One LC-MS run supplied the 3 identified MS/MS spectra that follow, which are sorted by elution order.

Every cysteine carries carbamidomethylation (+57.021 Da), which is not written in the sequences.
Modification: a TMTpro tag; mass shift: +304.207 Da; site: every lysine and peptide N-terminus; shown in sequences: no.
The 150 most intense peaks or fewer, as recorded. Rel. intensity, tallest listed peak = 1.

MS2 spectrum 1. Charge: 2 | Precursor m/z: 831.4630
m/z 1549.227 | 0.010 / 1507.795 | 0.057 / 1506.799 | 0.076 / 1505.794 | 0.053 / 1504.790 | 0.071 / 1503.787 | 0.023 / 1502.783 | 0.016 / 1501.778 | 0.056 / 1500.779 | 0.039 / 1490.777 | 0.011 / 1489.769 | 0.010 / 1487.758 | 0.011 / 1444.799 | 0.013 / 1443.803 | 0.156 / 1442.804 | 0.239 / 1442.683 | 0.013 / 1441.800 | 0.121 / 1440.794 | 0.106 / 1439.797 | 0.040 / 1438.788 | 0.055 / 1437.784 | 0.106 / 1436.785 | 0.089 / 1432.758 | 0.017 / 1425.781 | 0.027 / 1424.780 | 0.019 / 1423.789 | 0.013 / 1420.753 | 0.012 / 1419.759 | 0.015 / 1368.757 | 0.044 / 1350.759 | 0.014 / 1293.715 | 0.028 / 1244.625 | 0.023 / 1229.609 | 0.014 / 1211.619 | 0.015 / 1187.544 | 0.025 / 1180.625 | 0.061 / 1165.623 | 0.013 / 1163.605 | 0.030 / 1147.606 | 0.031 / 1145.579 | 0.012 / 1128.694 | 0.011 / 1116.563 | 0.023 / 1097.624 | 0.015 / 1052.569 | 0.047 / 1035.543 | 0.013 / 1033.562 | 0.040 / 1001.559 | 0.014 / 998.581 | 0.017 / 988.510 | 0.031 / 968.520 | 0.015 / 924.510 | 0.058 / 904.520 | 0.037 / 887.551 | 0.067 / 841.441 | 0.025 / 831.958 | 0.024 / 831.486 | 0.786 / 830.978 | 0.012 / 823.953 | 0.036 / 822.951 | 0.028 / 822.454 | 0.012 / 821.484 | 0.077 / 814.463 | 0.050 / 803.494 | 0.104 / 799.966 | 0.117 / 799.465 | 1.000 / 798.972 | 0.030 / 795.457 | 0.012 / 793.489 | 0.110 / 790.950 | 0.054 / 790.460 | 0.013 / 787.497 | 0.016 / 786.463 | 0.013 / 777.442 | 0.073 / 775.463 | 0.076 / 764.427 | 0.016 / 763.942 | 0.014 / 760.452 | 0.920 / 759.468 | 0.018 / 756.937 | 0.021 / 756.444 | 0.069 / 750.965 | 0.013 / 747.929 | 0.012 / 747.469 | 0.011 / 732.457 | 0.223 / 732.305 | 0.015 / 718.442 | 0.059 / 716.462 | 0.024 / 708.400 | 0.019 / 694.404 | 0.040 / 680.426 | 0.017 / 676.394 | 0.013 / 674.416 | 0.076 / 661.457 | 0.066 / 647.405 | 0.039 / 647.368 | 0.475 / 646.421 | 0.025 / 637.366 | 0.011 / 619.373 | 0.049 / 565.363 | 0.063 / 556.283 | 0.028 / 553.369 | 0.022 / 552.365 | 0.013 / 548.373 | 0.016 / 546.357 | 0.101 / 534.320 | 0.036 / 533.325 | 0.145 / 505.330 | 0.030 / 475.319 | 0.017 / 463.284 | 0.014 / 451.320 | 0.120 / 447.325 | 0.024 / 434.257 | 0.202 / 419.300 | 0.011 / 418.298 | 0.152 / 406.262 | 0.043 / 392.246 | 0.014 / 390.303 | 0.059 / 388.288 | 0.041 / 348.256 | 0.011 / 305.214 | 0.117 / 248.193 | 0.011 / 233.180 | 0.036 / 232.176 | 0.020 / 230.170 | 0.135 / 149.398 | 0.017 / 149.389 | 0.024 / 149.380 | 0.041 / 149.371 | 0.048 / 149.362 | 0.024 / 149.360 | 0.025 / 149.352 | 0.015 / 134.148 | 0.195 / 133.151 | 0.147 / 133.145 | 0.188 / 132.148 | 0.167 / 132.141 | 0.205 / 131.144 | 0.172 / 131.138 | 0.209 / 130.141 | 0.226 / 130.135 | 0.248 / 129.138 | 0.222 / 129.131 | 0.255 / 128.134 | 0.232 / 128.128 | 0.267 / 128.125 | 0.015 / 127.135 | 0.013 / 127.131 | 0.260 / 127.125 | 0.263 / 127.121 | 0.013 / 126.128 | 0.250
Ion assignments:
- y1, 451.32
- y2, 565.36
- y3, 694.40
- y4, 841.44
- y5, 988.51
- y6, 1116.56
- y7, 1244.63
- b1, 418.30
- b2, 546.36
- b3, 674.42
- b4, 821.48
- b5, 968.52
- y3-18, 676.39
- y4-64, 777.44
- y5-64, 924.51
- y6-64, 1052.57
- y7-64, 1180.63
- b5-64, 904.52
- b6-64, 1033.56
- b7-64, 1147.61
- a1, 390.30
- a3, 646.42
- a4, 793.49
- parent-64^2, 799.47
- parent-18^2, 822.45
- parent-17^2, 822.95
- tag ion, 305.21
- reporter ion, 126.13
- reporter ion, 127.12
- reporter ion, 127.13
- reporter ion, 127.13
- reporter ion, 127.14
- reporter ion, 128.13
- reporter ion, 128.13
- reporter ion, 128.13
- reporter ion, 129.13
- reporter ion, 129.14
- reporter ion, 130.14
- reporter ion, 130.14
- reporter ion, 131.14
- reporter ion, 131.14
- reporter ion, 132.14
- reporter ion, 132.15
- reporter ion, 133.15
- reporter ion, 133.15
- reporter ion, 134.15
- b1 iso1, 419.30
- parent-64^2 iso1, 799.97
Best candidate: LQQFM(+15.99)ENK
P(correct): 90%
Formula: C61[13C]14H122N14[15N]4O21S; Bonds covered: 7 of 7; Taxon: Homo sapiens

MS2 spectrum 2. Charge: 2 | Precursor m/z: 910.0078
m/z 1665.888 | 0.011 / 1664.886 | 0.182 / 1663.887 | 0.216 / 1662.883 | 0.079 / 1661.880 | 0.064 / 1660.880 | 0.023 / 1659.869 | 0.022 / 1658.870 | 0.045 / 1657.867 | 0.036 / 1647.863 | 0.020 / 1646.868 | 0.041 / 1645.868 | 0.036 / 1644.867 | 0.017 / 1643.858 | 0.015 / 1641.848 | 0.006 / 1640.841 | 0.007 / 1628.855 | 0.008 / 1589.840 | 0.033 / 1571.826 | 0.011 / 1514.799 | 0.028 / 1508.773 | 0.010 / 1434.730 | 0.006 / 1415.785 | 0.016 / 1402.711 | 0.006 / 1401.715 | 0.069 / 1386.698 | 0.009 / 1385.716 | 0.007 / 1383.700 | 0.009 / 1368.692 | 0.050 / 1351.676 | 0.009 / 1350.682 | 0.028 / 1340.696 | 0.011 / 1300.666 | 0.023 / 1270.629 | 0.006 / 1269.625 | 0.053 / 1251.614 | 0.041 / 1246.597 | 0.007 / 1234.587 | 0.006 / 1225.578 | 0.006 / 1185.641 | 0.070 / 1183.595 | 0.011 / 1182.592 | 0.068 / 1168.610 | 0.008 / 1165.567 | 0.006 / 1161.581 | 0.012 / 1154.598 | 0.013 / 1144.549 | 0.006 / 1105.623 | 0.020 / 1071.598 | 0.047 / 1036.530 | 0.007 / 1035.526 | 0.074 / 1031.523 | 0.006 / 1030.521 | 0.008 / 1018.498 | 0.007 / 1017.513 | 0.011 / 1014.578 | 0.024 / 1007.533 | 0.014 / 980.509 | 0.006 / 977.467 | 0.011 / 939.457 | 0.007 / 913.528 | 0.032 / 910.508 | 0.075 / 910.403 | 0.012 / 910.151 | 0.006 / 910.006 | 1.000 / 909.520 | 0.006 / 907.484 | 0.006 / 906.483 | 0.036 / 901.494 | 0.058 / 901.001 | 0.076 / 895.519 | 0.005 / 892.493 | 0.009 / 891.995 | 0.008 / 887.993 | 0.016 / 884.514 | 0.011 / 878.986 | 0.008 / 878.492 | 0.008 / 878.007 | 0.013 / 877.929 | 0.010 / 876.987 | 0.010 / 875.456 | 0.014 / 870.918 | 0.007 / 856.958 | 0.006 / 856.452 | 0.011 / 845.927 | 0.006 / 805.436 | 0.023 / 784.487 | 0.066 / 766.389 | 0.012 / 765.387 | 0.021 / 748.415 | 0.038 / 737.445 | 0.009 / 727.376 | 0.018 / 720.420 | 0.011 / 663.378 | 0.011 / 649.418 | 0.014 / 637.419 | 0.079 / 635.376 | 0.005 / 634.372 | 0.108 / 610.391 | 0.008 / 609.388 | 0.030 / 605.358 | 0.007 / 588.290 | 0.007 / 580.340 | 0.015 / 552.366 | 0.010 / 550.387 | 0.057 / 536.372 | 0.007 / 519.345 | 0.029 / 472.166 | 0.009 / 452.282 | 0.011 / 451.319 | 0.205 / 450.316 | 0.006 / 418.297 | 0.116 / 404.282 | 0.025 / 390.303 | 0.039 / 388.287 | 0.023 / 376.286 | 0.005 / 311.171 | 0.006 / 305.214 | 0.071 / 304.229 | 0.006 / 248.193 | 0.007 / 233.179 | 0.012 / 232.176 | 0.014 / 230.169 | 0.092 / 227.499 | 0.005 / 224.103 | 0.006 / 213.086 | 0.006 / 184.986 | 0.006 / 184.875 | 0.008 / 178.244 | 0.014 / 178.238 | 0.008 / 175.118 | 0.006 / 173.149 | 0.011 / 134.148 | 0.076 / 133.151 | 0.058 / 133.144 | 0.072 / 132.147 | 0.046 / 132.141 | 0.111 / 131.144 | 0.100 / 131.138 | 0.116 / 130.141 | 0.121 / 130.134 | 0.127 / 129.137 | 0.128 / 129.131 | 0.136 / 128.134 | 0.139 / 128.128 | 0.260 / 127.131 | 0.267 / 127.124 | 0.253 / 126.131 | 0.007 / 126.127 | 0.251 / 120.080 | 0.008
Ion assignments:
- y1, 451.32
- y2, 550.39
- y3, 637.42
- y4, 784.49
- y5, 913.53
- y6, 1014.58
- y7, 1071.60
- y8, 1185.64
- y9, 1300.67
- y10, 1401.72
- b1, 418.30
- b2, 519.35
- b3, 634.37
- b4, 748.42
- b5, 805.44
- b6, 906.48
- b7, 1035.53
- b8, 1182.59
- b9, 1269.63
- b10, 1368.69
- y5-18, 895.52
- y8-17, 1168.61
- y10-18, 1383.70
- b7-18, 1017.51
- b7-17, 1018.50
- b8-17, 1165.57
- b9-18, 1251.61
- b10-18, 1350.68
- a1, 390.30
- a4, 720.42
- a6, 878.49
- a7, 1007.53
- a8, 1154.60
- a10, 1340.70
- parent-18^2, 901.00
- parent^2, 910.01
- imm F, 120.08
- tag ion, 305.21
- reporter ion, 126.13
- reporter ion, 126.13
- reporter ion, 127.12
- reporter ion, 127.13
- reporter ion, 128.13
- reporter ion, 128.13
- reporter ion, 129.13
- reporter ion, 129.14
- reporter ion, 130.13
- reporter ion, 130.14
- reporter ion, 131.14
- reporter ion, 131.14
- reporter ion, 132.14
- reporter ion, 132.15
- reporter ion, 133.14
- reporter ion, 133.15
- reporter ion, 134.15
- b3 iso1, 635.38
- b6 iso1, 907.48
- parent^2 iso1, 910.51
- b7 iso1, 1036.53
- b8 iso1, 1183.60
- b9 iso1, 1270.63
- b10-18 iso1, 1351.68
- y10 iso1, 1402.71
Best candidate: LTDNGTEFSVK
P(correct): 99%
Formula: C68[13C]14H133N15[15N]4O26; Bonds covered: 10 of 10; Taxon: Homo sapiens

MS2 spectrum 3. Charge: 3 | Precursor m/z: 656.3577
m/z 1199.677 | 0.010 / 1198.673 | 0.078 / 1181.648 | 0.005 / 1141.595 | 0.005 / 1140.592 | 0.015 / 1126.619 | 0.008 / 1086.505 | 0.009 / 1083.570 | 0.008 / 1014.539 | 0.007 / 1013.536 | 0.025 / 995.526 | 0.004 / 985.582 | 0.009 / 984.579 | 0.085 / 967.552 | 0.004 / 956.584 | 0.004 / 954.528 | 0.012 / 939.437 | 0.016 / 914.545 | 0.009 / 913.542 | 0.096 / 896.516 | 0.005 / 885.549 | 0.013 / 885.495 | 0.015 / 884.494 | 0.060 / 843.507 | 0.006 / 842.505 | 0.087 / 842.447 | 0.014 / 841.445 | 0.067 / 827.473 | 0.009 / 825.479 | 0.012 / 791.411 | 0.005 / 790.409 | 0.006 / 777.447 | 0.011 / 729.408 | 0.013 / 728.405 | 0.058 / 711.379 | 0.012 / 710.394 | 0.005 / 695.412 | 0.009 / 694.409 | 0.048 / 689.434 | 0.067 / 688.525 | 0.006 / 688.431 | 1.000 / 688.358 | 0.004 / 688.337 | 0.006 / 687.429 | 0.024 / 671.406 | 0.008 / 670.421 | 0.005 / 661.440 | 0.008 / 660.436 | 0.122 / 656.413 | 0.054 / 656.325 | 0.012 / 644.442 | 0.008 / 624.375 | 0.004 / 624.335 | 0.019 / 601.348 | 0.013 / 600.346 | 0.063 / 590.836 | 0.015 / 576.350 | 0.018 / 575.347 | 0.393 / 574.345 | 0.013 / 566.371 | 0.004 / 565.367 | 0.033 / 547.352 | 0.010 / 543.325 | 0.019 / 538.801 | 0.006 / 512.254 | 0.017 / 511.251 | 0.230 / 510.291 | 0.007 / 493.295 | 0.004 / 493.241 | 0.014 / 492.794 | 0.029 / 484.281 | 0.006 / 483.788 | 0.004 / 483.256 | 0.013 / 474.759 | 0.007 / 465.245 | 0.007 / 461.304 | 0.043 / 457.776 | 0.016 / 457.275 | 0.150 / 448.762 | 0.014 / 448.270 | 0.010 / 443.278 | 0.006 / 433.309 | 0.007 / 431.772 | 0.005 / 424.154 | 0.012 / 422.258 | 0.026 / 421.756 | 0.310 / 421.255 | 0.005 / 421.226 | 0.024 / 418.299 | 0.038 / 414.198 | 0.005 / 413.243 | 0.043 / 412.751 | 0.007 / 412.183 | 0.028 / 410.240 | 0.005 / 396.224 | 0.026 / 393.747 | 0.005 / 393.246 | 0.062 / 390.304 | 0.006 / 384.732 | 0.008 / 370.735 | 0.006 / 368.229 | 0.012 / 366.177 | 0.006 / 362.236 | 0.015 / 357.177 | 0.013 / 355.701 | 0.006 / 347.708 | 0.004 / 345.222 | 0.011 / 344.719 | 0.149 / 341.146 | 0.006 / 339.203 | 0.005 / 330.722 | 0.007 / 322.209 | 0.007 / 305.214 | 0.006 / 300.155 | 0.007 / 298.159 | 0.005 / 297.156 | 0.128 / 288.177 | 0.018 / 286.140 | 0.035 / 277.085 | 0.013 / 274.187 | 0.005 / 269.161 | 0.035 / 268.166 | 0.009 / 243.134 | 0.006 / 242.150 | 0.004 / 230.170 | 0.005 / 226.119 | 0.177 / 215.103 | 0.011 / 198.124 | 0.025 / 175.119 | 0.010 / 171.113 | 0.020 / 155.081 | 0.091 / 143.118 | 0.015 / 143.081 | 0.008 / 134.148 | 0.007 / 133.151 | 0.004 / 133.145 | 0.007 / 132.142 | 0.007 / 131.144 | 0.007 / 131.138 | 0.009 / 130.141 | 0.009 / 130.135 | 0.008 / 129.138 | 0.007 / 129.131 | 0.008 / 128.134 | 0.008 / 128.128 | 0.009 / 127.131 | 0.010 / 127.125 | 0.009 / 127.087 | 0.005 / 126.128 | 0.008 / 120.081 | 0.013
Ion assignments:
- y1, 175.12
- y2, 274.19
- y5, 543.33
- y6, 600.35
- y7, 728.41
- y8, 827.47
- y9, 884.49
- y10, 1013.54
- y11, 1126.62
- b1, 418.30
- b2, 565.37
- b3, 694.41
- b4, 841.45
- b5, 954.53
- b6, 1083.57
- b7, 1140.59
- y7-18, 710.39
- y7-17, 711.38
- y7-18^2, 355.70
- y10-18, 995.53
- b2-18, 547.35
- b4-64, 777.45
- a1, 390.30
- imm F, 120.08
- tag ion, 305.21
- reporter ion, 126.13
- reporter ion, 127.13
- reporter ion, 127.13
- reporter ion, 128.13
- reporter ion, 128.13
- reporter ion, 129.13
- reporter ion, 129.14
- reporter ion, 130.14
- reporter ion, 130.14
- reporter ion, 131.14
- reporter ion, 131.14
- reporter ion, 132.14
- reporter ion, 133.15
- reporter ion, 133.15
- reporter ion, 134.15
- b2 iso1, 566.37
- y6 iso1, 601.35
- b3 iso1, 695.41
- y7 iso1, 729.41
- b4 iso1, 842.45
- y9 iso1, 885.50
- y10 iso1, 1014.54
- b7 iso1, 1141.60
Best candidate: IFEM(+15.99)LEGVQGPTAVR
P(correct): 90%
Formula: C81[13C]7H144N20[15N]2O26S; Bonds covered: 12 of 14

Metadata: Sample species: Homo sapiens. The study asks how threonine and the tRNA t6A-modifying enzyme YRDC support elevated translation in glioblastoma stem cells. Proteomes of patient-derived glioblastoma stem cells grown in control or threonine-altered medium were compared using multiplexed TMTpro labelling. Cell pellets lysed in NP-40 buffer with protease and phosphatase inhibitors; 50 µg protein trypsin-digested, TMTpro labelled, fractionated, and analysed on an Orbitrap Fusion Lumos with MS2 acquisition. Experimental condition: strain: GSC456; material: glioblastoma stem cells; health: glioblastoma; fraction: 04. Digest: trypsin. Fragment spectra were generated by HCD and measured on Orbitrap Fusion Lumos.